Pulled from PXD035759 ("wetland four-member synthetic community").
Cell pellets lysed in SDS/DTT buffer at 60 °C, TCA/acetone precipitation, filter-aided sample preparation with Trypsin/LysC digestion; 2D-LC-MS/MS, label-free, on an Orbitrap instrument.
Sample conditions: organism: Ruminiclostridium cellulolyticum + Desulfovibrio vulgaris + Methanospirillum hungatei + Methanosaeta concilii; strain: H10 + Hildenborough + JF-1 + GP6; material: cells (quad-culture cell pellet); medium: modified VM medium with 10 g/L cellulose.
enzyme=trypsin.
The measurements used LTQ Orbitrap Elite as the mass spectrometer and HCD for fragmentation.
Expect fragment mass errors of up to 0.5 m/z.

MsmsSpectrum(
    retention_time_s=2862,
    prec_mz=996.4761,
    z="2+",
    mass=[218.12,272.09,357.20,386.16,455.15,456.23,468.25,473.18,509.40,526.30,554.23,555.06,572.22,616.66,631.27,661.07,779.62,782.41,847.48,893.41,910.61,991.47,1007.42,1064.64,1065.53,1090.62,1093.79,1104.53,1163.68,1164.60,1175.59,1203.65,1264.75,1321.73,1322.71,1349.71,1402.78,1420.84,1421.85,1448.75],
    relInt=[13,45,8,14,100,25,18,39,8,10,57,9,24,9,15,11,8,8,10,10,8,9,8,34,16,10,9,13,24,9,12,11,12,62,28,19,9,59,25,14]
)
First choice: [Formyl]-GDANSVVGTVGDNFYHIAK, strong, 85%
Modified residues: formylation on the N-terminus
Formula: C87H130N24O30
Share of listed intensity explained: 76%
Cleavages seen: 12 of 18
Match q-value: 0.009
Neutral mass: 1990.938 Da
Residues the ladder does not order: G1-A3, D12-F14, H16-I17, A18-K19
Peak annotations:
218.12 → y2
272.09 → b3
386.16 → b4
455.15 → b5-H2O
468.25 → y4
473.18 → b5
554.23 → b6-H2O
555.06 → b6-H2O isotope
572.22 → b6
631.27 → y5
910.61 → b10-H2O
1007.42 → y8
1064.64 → y9
1065.53 → y9 isotope
1163.68 → y10
1164.60 → y10 isotope
1264.75 → y11
1321.73 → y12
1322.71 → y12 isotope
1402.78 → y13-H2O
1420.84 → y13
1421.85 → y13 isotope